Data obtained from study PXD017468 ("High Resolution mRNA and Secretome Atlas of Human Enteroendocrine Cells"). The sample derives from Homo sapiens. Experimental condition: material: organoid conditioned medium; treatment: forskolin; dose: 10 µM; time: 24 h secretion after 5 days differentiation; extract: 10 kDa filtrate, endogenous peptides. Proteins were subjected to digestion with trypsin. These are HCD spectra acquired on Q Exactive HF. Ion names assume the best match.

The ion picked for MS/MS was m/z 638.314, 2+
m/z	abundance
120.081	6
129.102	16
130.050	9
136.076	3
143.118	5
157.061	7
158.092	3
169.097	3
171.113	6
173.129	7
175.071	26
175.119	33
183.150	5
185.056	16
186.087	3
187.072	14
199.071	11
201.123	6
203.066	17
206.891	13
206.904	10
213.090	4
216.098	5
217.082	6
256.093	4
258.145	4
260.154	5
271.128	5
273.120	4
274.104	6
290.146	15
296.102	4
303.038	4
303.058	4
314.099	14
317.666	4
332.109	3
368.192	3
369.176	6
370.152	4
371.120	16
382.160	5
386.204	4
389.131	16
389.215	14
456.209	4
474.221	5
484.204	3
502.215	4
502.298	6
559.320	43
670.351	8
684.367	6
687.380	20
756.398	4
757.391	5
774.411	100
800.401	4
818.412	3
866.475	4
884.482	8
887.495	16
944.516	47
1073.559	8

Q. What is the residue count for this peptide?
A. Peptide length = 12 residues.

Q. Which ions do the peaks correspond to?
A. y1 +R 175.119 | y2 +D 290.146 | y3 +V 389.215 | y4 +L 502.298 | y5 +G 559.320 | y6 +Q 687.380 | y7 +S 774.411 | y8 +L 887.495 | y9 +G 944.516 | y10 +E 1073.559 | b2 +DS 203.066 | b3 +E 332.109 | b4 +G 389.131 | b5 +L 502.215 | y1-NH3 158.092 | y2-NH3 273.120 | y6-NH3 670.351 | y7-H2O 756.398 | y7-NH3 757.391 | b2-H2O 185.056 | b3-H2O 314.099 | b4-H2O 371.120 | b5-H2O 484.204 | a2 175.071 | a5 474.221 | int(GL-CO) 143.118 | int(GL) 171.113 | int(LS-CO) 173.129 | int(QG) 186.087 | int(EG) 187.072 | int(SE-H2O) 199.071 | int(LS) 201.123 | int(SQ) 216.098 | int(SE) 217.082 | int(SEG-H2O) 256.093 | int(GLS) 258.145 | int(SEG) 274.104 | int(GLSQ) 386.204

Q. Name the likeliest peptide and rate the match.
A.
1. DSEGLSQGLVDR [near certain, 99%]

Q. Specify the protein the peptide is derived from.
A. Chromogranin-A (CHGA, P10645), residues 202 to 213.

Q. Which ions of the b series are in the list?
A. b2, b3, b4 and b5.

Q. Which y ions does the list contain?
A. y1, y2, y3, y4, y5, y6, y7, y8, y9 and y10.